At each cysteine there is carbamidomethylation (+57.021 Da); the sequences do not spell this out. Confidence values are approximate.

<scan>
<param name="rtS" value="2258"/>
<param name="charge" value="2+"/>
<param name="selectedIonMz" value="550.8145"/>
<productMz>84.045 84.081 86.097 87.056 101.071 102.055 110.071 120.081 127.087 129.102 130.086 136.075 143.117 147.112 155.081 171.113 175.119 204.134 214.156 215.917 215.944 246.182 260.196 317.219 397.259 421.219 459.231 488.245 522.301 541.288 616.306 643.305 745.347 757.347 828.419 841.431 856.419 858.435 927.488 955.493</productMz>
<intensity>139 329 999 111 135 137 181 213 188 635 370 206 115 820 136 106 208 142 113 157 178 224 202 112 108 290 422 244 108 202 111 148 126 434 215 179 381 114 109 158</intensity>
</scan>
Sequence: GPGEHLIHIK
Posterior probability: 99%
PTMs: none; Chemical formula: C50H81N15O13; Monoisotopic mass: 1099.6138 Da; Intensity explained: 51%; Observed mass: 1099.614 Da
Identified fragments:
84.045 → immonium E-18
84.081 → immonium K-17
86.097 → immonium L/I
102.055 → immonium E
110.071 → immonium H
127.087 → a2
129.102 → y1-18
130.086 → y1-17
147.112 → y1
155.081 → b2
260.196 → y2
397.259 → y3
421.219 → b8(2+)
522.301 → y9(2+)
841.431 → b8

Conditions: For digestion, trypsin was used. Instrument used: Q Exactive HF-X. Fragmentation used: HCD.